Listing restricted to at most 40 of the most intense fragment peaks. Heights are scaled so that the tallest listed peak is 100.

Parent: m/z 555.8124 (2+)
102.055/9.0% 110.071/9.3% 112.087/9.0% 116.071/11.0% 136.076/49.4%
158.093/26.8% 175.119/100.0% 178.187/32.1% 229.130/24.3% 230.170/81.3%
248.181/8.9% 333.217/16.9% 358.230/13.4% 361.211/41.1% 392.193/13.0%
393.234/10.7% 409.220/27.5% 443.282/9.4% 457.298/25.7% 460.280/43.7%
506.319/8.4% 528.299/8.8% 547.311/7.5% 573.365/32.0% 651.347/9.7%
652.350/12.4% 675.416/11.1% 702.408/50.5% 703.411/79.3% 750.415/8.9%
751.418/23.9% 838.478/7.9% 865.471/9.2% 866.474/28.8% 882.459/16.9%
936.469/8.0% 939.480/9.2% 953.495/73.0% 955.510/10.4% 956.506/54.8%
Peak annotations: y1 175.119, y3 409.220, y5 651.347, y6 750.415, b1 361.211, b2 460.280, b3 573.365, b4 702.408, b5 865.471, y1-NH3 158.093, y2-NH3 229.130, y3-NH3 392.193, a1 333.217, Imm-E 102.055, Imm-R-NH3 112.087, Imm-Y 136.076, tag ion 230.170
Peptide: [TMT6plex]-MVIEYAR
Certainty: secure
PTMs: a TMT 6/10/11-plex tag on the N-terminus
Molecular formula: C47[13C]4H84N11[15N]O13S
Precursor error: -0.3 ppm
Backbone bonds with an ion: 6 of 6
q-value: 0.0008
Protein's organism: Homo sapiens

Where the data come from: Derived from Homo sapiens. Proteins were subjected to digestion with trypsin. Instrument and fragmentation method: Q Exactive, HCD.